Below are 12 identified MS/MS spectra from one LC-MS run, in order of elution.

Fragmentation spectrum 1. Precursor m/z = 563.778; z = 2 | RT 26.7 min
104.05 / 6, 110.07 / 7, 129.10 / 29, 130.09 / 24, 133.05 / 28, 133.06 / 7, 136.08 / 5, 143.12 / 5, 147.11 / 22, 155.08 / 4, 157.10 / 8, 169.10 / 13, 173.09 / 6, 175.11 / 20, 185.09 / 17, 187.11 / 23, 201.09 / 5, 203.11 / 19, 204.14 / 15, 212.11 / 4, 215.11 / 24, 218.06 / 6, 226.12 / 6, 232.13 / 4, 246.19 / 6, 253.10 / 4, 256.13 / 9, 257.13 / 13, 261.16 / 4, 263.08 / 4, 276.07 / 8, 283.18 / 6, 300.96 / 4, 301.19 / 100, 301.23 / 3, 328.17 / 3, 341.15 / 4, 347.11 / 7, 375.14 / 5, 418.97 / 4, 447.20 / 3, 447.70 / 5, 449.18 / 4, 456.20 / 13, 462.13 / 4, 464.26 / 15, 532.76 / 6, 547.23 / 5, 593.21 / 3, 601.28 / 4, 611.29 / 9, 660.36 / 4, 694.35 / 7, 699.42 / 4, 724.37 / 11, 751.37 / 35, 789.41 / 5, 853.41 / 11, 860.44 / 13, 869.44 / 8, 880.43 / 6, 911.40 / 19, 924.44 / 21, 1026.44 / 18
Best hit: TTAELTM[Oxidation]SEK
Confidence: 0.90
Organism: Brochothrix thermosphacta
Annotation:
129.10	y1-H2O
130.09	y1-NH3
147.11	y1
924.44	y8
175.11	a2
203.11	b2
185.09	b2-H2O
853.41	y7
724.37	y6
611.29	y5
256.13	b3-H2O
104.05	imm M
789.41	y7-CH4SO
660.36	y6-CH4SO
Likely interfering peptide: VDC[Carbamidomethyl]GETYPGK, 2+, precursor 563.26. Ions: y2 204.14, b2 215.11, y3 301.19, b3 375.14, y4 464.26, y6 694.35, y7 751.37, y8 911.40, y9 1026.44

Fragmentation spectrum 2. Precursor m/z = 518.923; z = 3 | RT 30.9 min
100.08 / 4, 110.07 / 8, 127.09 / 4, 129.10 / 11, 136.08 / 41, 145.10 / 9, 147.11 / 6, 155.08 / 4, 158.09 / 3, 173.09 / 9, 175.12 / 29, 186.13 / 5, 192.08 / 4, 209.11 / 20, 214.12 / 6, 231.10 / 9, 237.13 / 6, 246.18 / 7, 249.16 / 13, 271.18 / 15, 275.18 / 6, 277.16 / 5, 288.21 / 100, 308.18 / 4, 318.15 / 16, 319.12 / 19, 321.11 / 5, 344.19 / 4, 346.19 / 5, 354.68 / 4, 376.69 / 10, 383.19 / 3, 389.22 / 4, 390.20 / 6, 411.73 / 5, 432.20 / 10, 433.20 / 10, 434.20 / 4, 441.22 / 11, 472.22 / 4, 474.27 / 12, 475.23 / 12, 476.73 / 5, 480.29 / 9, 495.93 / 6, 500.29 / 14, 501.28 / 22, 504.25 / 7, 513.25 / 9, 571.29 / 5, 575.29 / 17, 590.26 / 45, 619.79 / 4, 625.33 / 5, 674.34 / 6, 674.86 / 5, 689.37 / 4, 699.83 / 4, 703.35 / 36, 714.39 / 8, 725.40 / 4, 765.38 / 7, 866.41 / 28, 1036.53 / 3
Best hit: RGLMTDEERYER
Confidence: 0.90
Organism: Brochothrix thermosphacta
Annotation:
136.08	imm Y
175.12	y1
441.22	y6++
376.69	y5++
513.25	p-NH3+++
674.34	b6
699.83	y11++
158.09	y1-NH3

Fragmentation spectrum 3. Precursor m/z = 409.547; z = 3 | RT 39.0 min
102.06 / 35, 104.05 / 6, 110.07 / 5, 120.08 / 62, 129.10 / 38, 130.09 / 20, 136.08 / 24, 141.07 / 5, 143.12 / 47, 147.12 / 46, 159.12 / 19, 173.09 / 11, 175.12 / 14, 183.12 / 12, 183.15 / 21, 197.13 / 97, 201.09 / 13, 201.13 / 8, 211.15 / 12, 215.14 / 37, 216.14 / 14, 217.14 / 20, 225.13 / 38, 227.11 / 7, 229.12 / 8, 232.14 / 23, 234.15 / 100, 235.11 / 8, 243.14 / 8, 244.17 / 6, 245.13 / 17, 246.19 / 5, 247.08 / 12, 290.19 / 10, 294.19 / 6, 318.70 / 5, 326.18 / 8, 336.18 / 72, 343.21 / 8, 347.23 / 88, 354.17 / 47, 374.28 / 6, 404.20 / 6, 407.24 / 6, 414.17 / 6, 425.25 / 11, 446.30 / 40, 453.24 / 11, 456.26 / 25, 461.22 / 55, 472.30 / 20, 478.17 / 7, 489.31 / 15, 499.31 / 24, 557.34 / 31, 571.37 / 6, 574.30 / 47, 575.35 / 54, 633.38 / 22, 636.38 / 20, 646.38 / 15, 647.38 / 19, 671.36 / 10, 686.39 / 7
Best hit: M[Oxidation]SENIFDKVK
Confidence: 0.90
Organism: Brochothrix thermosphacta
Annotation:
120.08	imm F
147.12	y1
129.10	y1-H2O
102.06	imm E
636.38	y5
130.09	y1-NH3
489.31	y4
478.17	b4
414.17	b4-CH4SO
374.28	y3
104.05	imm M
246.19	y2
318.70	y5++

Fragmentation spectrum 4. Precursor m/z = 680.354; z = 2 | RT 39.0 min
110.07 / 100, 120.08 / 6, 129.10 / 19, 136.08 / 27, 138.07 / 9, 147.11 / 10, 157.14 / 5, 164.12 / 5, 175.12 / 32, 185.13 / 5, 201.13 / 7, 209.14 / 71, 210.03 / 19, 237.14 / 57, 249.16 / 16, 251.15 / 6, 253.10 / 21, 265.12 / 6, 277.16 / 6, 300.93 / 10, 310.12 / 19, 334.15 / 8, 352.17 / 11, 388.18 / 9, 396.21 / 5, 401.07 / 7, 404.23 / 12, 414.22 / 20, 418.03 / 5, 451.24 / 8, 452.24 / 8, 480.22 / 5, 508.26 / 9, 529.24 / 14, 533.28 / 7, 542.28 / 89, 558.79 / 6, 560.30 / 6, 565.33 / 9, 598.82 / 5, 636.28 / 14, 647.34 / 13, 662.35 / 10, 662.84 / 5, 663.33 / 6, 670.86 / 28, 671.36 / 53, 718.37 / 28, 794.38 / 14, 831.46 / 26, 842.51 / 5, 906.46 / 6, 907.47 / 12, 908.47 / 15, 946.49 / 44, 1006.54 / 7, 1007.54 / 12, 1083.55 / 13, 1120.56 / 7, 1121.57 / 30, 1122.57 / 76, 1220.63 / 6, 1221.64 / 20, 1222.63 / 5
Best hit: YLHDLASTFHR
Confidence: 0.99
Organism: Brochothrix thermosphacta
Annotation:
110.07	imm H
542.28	y9++
946.49	y8
175.12	y1
718.37	y6
136.08	imm Y
831.46	y7
414.22	b3
249.16	a2
529.24	b4
1083.55	y9
647.34	y5
451.24	b8++
533.28	y9-H2O++
277.16	b2
120.08	imm F
560.30	y4
598.82	y10++
396.21	b3-H2O

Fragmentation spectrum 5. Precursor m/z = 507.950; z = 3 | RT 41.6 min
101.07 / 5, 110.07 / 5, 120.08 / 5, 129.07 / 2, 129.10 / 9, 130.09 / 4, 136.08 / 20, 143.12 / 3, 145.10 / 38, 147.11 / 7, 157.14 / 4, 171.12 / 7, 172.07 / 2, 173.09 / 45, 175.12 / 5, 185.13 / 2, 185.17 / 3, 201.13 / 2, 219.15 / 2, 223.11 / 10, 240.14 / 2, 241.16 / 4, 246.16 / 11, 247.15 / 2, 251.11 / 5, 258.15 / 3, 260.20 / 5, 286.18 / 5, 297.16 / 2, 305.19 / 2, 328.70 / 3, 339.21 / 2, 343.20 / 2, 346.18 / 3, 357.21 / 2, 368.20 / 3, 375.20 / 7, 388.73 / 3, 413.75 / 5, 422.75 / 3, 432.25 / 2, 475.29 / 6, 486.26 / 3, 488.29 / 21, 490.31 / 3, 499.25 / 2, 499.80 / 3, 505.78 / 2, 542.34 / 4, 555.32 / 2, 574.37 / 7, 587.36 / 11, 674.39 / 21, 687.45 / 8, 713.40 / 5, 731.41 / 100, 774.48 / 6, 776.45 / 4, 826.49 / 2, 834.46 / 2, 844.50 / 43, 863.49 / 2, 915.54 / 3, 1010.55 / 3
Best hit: AGNGIVFSPHPNALK
Confidence: 0.90
Annotation:
129.10	y1-H2O
147.11	y1
110.07	imm H
101.07	a2
260.20	y2
120.08	imm F
542.34	y5
130.09	y1-NH3
776.45	y7
388.73	y7++
1010.55	y9
863.49	y8
129.07	b2
555.32	y10++
432.25	y8++
505.78	y9++

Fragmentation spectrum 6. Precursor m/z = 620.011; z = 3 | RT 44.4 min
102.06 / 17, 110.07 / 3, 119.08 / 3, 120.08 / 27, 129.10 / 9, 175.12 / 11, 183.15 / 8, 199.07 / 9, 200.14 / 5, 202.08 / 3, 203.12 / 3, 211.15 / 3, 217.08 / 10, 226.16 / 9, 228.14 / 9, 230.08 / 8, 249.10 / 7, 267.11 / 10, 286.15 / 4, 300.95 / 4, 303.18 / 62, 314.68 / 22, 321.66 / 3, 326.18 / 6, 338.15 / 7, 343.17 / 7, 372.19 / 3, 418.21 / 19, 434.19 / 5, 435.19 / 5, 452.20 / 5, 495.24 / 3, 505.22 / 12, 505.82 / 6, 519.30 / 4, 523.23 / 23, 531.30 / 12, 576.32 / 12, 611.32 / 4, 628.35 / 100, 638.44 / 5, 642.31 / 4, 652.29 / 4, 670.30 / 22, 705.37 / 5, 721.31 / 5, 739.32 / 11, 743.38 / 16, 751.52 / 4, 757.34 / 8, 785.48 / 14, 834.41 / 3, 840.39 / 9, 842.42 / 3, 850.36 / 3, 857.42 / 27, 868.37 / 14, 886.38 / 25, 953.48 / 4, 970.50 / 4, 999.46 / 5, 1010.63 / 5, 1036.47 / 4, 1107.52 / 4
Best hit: SKVPLLIASDEEGGTVSR
Confidence: 0.90
Organism: Brochothrix thermosphacta
Annotation:
102.06	imm E
576.32	y6
175.12	y1
705.37	y7
638.44	b6
1107.52	y11
519.30	y5
751.52	b7
1036.47	y10
834.41	y8

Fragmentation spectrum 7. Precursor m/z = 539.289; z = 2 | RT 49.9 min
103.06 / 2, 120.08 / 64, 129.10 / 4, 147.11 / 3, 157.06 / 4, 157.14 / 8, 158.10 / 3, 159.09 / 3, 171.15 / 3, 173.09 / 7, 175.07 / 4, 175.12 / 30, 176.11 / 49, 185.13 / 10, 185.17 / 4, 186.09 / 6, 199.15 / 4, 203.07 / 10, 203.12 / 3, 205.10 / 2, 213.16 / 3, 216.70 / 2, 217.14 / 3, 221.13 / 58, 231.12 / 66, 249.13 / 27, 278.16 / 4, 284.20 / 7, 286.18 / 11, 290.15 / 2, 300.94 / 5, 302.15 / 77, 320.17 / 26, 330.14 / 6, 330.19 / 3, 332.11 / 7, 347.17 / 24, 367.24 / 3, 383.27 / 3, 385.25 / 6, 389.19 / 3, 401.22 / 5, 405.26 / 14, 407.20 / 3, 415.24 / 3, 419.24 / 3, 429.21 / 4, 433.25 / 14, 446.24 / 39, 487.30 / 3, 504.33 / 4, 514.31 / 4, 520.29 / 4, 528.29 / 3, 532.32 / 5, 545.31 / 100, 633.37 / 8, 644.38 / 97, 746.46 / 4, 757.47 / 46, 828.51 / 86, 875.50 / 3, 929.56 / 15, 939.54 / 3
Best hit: SDEILLEMK
Confidence: 0.90
Organism: Brochothrix thermosphacta
Annotation:
203.07	b2
633.37	y5
332.11	b3
129.10	y1-H2O
278.16	y2
175.07	a2
746.46	y6
520.29	y4
875.50	y7
147.11	y1
407.20	y3
389.19	y3-H2O
Likely interfering peptide: FTALVVVGDR, 2+, precursor 538.82. Ions: y1 175.12, b2 249.13, y2 290.15, b3 320.17, y3 347.17, b4 433.25, y4 446.24, b5 532.32, y5 545.31, y6 644.38, y7 757.47, y8 828.51, y9 929.56

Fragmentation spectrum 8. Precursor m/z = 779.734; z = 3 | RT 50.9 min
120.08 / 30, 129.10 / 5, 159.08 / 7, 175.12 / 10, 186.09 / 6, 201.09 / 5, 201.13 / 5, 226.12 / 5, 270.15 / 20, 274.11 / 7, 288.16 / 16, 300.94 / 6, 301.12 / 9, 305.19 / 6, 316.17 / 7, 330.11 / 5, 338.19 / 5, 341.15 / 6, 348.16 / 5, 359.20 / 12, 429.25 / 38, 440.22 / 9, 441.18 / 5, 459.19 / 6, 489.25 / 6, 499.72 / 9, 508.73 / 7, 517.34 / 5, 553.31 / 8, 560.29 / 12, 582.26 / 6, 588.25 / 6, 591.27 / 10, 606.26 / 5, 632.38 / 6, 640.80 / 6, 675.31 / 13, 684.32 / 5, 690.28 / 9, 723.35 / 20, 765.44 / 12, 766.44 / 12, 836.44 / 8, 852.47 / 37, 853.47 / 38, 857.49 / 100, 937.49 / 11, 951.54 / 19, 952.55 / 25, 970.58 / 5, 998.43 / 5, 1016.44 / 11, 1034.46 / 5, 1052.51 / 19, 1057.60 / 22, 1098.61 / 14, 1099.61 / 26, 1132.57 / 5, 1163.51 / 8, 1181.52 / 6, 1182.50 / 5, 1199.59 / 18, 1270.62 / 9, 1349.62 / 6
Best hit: EAM[Oxidation]M[Oxidation]GRPGATFVSIPQDVISAK
Confidence: 0.90
Annotation:
857.49	y8
429.25	y8++
120.08	imm F
1057.60	y10
288.16	y3-NH3
675.31	b13-H2O++
1016.44	b10-H2O
591.27	b11++
690.28	b6-H2O
440.22	int PQDV
1163.51	b11-H2O
553.31	int PQDVI
508.73	b10-H2O++
1181.52	b11
341.15	int PQD
582.26	b11-H2O++
1349.62	b13-H2O
640.80	b12++
632.38	y6
305.19	y3
970.58	y9
330.11	b3-H2O
226.12	int PQ
201.13	y2-NH3
201.09	b2
684.32	b13++
1034.46	b10
517.34	y5
129.10	y1-H2O
Likely interfering peptide: SADGQFVSGGSILYR, 2+, precursor 778.90. Ions: b2 159.08, y1 175.12, b3 274.11, y2 338.19, b5 459.19, b6 606.26, y7 765.44, y8 852.47, y9 951.54, y10 1098.61

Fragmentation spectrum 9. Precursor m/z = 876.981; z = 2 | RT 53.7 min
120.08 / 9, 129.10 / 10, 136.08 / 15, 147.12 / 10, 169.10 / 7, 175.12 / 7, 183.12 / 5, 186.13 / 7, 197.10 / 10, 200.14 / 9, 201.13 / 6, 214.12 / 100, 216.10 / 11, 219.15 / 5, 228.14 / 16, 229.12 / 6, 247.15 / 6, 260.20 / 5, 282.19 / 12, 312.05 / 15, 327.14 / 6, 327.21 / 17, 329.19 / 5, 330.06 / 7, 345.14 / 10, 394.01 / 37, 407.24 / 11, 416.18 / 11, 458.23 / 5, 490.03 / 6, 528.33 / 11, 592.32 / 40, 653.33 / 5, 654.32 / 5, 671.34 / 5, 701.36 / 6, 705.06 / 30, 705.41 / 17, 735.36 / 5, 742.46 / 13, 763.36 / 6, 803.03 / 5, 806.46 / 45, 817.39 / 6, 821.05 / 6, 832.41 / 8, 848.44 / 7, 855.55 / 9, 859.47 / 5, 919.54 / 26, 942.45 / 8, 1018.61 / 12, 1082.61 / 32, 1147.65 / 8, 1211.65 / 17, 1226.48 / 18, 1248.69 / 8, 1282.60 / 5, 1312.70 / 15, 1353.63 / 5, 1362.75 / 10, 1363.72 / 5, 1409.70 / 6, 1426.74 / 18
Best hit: VNINTEYITLGQM[Oxidation]LK
Confidence: 0.99
Annotation:
214.12	b2
806.46	y7
592.32	y5
1082.61	y9
919.54	y8
1426.74	y12
1211.65	y10
327.21	b3
705.41	y6
228.14	int NI
1312.70	y11
136.08	imm Y
742.46	y7-CH4SO
1018.61	y9-CH4SO
216.10	int NT
407.24	y3
528.33	y5-CH4SO
1362.75	y12-CH4SO
345.14	int NTE
129.10	y1-H2O
147.12	y1
197.10	b2-NH3
200.14	int NI-CO
855.55	y8-CH4SO
1147.65	y10-CH4SO
1248.69	y11-CH4SO
186.13	a2
458.23	int INTE
260.20	y2
671.34	b6
654.32	b6-NH3
653.33	b6-H2O
329.19	int INT

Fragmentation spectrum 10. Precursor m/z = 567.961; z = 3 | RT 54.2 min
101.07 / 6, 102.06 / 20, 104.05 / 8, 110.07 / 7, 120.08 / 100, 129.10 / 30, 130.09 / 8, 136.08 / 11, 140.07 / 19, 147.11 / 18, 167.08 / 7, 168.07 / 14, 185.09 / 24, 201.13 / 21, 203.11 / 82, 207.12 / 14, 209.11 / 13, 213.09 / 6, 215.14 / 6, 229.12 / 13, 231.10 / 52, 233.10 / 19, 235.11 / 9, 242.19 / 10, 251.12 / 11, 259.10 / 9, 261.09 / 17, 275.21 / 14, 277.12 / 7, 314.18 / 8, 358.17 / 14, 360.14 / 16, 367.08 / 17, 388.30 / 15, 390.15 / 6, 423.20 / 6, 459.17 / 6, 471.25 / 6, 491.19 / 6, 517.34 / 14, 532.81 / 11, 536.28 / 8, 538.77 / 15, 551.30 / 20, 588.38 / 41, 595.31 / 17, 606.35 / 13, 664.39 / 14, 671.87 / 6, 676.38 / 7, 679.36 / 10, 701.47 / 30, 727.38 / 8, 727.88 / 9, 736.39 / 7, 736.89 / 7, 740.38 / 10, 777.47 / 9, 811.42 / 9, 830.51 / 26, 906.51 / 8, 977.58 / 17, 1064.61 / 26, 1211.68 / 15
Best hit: TEEMFSFEIAELKK
Confidence: 0.99
Organism: Brochothrix thermosphacta
Annotation:
120.08	imm F
203.11	a2
231.10	b2
588.38	y5
129.10	y1-H2O
701.47	y6
830.51	y7
1064.61	y9
102.06	imm E
233.10	int EM-CO
147.11	y1
261.09	int EM
977.58	y8
360.14	b3
388.30	y3
1211.68	y10
275.21	y2
207.12	int FS-CO
517.34	y4
606.35	y10++
532.81	y9++
242.19	int LK
235.11	int FS
727.88	y12-H2O++ 13C
259.10	int EE
104.05	imm M
727.38	y12-H2O++
314.18	int EIA
130.09	y1-NH3
277.12	int FE
736.89	y12++ 13C
736.39	y12++
491.19	b4
213.09	b2-H2O
671.87	y11++

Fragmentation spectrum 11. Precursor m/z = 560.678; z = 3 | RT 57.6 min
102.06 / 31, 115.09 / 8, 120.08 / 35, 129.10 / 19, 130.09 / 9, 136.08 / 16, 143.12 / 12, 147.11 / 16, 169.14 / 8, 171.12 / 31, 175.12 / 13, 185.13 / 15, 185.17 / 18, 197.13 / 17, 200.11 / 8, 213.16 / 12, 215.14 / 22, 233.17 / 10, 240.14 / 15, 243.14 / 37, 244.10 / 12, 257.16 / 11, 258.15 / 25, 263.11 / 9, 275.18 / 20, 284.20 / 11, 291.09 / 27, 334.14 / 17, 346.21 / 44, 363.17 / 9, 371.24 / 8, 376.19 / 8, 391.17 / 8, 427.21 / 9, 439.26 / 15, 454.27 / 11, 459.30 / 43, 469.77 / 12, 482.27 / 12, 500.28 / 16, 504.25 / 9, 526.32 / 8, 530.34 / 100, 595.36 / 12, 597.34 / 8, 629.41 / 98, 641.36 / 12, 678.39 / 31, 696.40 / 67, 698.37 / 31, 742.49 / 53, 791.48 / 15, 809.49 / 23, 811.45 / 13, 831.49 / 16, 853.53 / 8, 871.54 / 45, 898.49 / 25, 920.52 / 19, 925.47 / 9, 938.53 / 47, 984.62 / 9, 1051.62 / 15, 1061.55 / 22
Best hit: EKIEPVIEIVALAQK
Confidence: 0.99
Organism: Brochothrix thermosphacta
Annotation:
530.34	y5
629.41	y6
696.40	b6
742.49	y7
938.53	b8
871.54	y8
346.21	y3
459.30	y4
243.14	int IE
678.39	b6-H2O
102.06	a1
258.15	b2
809.49	b7
215.14	int IE-CO
275.18	y2
129.10	y1-H2O
920.52	b8-H2O
185.17	int VI-CO
197.13	int PV
500.28	b4
147.11	y1
185.13	int AL
439.26	int IEPV
791.48	b7-H2O
1051.62	b9
240.14	b2-H2O
213.16	int VI
482.27	b4-H2O
469.77	b8++
284.20	int IVA
257.16	y2-H2O
984.62	y9
130.09	y1-NH3
200.11	int AQ
371.24	b3
597.34	b5
169.14	int PV-CO
853.53	y8-H2O
Likely interfering peptide: IGADFLYSLGTLHDR, 3+, precursor 559.97. Ions: b2 171.12, y1 175.12, y3 427.21, b5 504.25, y6 698.37, y7 811.45, y8 898.49, y9 1061.55

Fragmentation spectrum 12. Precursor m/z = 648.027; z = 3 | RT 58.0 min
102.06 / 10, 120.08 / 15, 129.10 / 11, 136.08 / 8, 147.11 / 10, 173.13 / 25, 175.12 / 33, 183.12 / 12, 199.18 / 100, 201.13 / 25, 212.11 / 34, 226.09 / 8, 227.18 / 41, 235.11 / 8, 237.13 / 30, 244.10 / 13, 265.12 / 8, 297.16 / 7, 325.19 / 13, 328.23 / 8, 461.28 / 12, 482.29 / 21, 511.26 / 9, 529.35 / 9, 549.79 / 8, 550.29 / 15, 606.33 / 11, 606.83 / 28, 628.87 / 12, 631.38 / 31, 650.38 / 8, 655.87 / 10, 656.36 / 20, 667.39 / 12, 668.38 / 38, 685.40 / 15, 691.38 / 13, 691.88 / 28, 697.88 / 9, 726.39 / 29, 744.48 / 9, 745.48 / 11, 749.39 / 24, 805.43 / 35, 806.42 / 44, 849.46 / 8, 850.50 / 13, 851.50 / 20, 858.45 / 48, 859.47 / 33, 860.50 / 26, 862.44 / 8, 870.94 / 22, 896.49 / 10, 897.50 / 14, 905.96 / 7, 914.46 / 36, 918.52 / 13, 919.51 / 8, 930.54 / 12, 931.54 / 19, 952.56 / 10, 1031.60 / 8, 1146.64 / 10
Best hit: IITYGTFDLLHWGHIR
Confidence: 0.99
Organism: Brochothrix thermosphacta
Annotation:
199.18	a2
858.45	y14++
227.18	b2
668.38	y5
805.43	y6
175.12	y1
726.39	y12++
482.29	y4
120.08	imm F
918.52	y7
1146.64	y9
697.88	y11++
1031.60	y8
328.23	b3
136.08	imm Y
Likely interfering peptide: EKGGLTVPNLADLGLSNIK, 3+, precursor 647.04. Ions: y1 147.11, y4 461.28, y6 631.38, b7 685.40, y7 744.48, b9 896.49, y9 930.54

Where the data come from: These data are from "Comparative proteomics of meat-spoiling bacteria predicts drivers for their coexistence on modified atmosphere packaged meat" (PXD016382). Experimental condition: material: bacterial cells; medium: meat simulation medium; time: exponential growth phase. The peptides result from digestion with trypsin. Instrument: Q Exactive HF-X; fragmentation: HCD.